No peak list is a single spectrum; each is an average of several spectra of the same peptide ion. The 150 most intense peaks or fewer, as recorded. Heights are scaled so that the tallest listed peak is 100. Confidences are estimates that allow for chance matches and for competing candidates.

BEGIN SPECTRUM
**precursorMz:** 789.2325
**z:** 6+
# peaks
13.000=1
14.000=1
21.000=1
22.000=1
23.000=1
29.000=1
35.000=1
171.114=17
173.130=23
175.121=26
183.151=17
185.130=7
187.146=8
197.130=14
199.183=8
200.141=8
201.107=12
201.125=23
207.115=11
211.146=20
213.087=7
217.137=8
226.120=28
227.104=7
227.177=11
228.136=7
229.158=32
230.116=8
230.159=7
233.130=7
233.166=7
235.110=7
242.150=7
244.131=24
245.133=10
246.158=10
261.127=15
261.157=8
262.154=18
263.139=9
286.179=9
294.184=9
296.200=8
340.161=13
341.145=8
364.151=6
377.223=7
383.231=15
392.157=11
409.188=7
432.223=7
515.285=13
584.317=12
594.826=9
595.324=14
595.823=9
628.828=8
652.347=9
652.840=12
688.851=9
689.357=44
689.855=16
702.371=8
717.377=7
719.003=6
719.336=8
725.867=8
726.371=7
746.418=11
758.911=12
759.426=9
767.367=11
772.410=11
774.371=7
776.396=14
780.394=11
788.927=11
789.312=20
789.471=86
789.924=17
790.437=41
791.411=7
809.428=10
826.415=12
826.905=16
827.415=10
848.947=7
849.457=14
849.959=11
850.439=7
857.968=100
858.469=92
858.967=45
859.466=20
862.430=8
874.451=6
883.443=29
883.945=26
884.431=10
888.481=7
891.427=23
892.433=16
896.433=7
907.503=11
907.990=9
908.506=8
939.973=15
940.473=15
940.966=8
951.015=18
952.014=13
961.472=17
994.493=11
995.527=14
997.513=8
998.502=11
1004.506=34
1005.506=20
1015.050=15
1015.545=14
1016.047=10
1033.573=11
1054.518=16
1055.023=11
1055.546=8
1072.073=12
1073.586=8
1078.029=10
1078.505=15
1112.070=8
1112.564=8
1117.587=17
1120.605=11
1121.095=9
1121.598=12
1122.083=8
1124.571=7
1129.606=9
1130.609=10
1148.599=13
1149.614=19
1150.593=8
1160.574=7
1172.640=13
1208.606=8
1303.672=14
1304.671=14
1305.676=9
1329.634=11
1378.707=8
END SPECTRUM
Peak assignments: y1 = 175.121, b3-H2O = 226.120, b3 = 244.131, y2 = 262.154, int. PNQ = 340.161, int. PQD = 341.145, int. SFE = 364.151, y9²⁺ = 595.324, y9²⁺+i = 595.823, y10²⁺ = 652.840, y11²⁺ = 702.371, y12²⁺ = 758.911, y6 = 791.411, y14-NH3²⁺ = 849.457, y14-NH3²⁺+i = 849.959, y14²⁺ = 857.968, y14²⁺+i = 858.469, y14²⁺+2i = 858.967, y14²⁺+3i = 859.466, y15²⁺ = 907.503, y15²⁺+i = 907.990, y15²⁺+2i = 908.506, y16²⁺ = 951.015, b9 = 998.502, y17²⁺ = 1015.050, y17²⁺+i = 1015.545, y17²⁺+2i = 1016.047, y18²⁺ = 1072.073, y19²⁺ = 1120.605, y19²⁺+i = 1121.095, y19²⁺+2i = 1121.598, y19²⁺+3i = 1122.083, y10 = 1304.671, y10+i = 1305.676
Match: GVSFEIEHVEKDNPPQDLIDLN(deam)PNQSVPTLVDRELTLWESR 0.55 / GVSFEIEHVEKDN(deam)PPQDLIDLNPNQSVPTLVDRELTLWESR 0.30 / GVSFEIEHVEKDNPPQDLIDLNPN(deam)QSVPTLVDRELTLWESR 0.05
The fragments leave the site open.
Taxon: Escherichia coli

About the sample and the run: Species: Escherichia coli. Fragmentation | HCD.